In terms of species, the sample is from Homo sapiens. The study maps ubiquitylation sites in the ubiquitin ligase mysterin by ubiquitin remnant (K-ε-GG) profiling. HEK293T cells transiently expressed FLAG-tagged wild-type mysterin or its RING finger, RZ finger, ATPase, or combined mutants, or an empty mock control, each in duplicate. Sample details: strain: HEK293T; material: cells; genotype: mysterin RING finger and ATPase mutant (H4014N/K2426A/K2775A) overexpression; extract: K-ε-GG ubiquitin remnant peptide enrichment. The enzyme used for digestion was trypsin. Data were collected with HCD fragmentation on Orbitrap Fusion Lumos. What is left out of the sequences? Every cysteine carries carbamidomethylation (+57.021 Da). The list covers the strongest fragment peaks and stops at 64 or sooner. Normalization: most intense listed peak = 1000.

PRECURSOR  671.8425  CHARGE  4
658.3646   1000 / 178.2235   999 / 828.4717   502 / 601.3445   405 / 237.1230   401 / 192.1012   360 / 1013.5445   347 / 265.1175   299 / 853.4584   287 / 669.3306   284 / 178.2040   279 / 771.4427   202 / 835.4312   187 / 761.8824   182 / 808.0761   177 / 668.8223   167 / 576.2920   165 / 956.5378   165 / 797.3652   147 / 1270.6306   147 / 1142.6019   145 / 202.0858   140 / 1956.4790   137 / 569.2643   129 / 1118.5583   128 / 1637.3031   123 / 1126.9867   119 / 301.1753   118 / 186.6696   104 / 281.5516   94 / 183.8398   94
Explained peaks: 601.34: y4 | 301.18: y4^2 | 658.36: y5 | 771.44: y6 | 828.47: y7 | 956.54: y9 | 1013.54: y10 | 1270.63: y13 | 265.12: b2 | 237.12: a2
Sequences that fit:
1. YTPAYAHLVTPAEEGAGGAGLGPSK(gg)R [highly likely, 90%]
Formula: C118H182N34O38; Calculated monoisotopic mass: 2683.3354 Da; Bond coverage: 8 of 25; Stretches of unproven order: Y1-T2, P3-E13, E14-A16, G18-A19, P23-R26